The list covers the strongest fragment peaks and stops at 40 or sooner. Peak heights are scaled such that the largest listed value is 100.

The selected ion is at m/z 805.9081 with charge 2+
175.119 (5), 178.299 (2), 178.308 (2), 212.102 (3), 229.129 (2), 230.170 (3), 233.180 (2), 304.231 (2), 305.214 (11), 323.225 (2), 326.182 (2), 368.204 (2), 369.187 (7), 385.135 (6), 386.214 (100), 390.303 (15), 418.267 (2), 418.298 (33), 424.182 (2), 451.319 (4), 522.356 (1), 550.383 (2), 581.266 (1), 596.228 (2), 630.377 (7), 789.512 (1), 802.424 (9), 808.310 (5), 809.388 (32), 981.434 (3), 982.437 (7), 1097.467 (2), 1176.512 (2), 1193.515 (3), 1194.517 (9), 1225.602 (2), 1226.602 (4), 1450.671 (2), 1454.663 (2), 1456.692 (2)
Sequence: (+304.21)-LPN(+0.98)GDPNPDPGGR (confidence 0.75)
Neutral mass: 1609.802 Da
Fragment ions: 175.119 y1 | 212.102 int PN | 305.214 whole tag | 368.204 y4-H2O | 369.187 y4-NH3 | 385.135 int PN(+0.98)GD | 386.214 y4 | 390.303 a1 | 418.298 b1 | 424.182 int DPNP | 581.266 y6-NH3 | 596.228 int PN(+0.98)GDPN | 630.377 b3 | 802.424 b5 | 809.388 y8 | 981.434 y10 | 1193.515 y12 | 1225.602 b9

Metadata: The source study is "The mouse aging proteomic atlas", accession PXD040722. Sample species: Mus musculus. Sample conditions: strain: C57BL/6J; genotype: wild type; mixed in run: ages 6, 15, 24 and 30 months. The protein sample was treated with trypsin for digestion. MS/MS acquired on Orbitrap Fusion Lumos.